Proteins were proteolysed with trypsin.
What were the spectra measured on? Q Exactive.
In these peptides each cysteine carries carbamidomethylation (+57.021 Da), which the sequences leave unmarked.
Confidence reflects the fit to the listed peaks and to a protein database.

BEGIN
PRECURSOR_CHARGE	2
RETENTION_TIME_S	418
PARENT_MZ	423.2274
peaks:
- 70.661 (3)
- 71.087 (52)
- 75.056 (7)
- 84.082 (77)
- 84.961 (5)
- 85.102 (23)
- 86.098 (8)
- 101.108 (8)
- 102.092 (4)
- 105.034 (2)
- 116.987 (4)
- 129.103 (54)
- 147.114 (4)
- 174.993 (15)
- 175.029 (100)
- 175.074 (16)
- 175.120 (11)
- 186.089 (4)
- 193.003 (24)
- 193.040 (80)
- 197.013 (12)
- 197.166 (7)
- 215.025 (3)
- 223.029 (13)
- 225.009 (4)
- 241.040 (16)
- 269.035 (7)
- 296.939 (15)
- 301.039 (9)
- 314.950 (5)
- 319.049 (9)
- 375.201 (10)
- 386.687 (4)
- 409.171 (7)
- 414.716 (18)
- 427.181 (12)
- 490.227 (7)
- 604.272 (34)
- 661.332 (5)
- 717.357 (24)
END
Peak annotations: 175.120 [y1 +R] | 375.201 [y3 +AE] | 490.227 [y4 +D] | 604.272 [y5 +N] | 717.357 [y6 +L] | 101.108 [a1] | 414.716 [p-NH3++] | 84.082 [imm(K-NH3)] | 86.098 [imm(L/I)]
Peptide: KLNDAER [secure]
Calculated mass: 844.4403 Da | Mass error: -0.0 ppm | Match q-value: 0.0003 | Neutral mass: 844.440 Da | Order not shown by the fragments: A5-E6